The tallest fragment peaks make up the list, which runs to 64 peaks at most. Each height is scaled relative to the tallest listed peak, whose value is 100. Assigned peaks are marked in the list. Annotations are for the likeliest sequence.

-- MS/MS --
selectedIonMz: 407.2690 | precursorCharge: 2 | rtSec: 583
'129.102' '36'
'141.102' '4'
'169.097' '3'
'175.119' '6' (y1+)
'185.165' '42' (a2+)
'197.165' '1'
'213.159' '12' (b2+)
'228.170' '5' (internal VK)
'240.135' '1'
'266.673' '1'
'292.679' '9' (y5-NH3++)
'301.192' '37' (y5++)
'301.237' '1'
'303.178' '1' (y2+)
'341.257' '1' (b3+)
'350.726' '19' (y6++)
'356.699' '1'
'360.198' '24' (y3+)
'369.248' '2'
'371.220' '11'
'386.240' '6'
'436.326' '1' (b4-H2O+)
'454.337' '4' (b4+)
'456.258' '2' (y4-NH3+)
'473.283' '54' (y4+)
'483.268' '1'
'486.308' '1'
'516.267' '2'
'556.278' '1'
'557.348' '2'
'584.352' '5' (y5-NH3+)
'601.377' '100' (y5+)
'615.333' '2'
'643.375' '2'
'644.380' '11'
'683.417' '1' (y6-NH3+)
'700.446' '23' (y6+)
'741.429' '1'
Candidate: IVKLGQR - confident
PTMs: none | Molecular formula: C36H68N12O9 | Theoretical neutral mass: 812.5232 Da | Precursor error: +0.3 ppm | Protein: Large ribosomal subunit protein bL17 (rplQ, B2UL54) | Protein positions: 97-103 | Protein's organism: Akkermansia muciniphila | Residues whose order the peaks leave open: none

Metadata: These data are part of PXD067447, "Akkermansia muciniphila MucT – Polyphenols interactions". In terms of species, the sample is from Akkermansia muciniphila ATCC BAA-835. The peptides come from proteins digested with trypsin. Mass spectrometer Orbitrap Exploris 480, fragmentation HCD.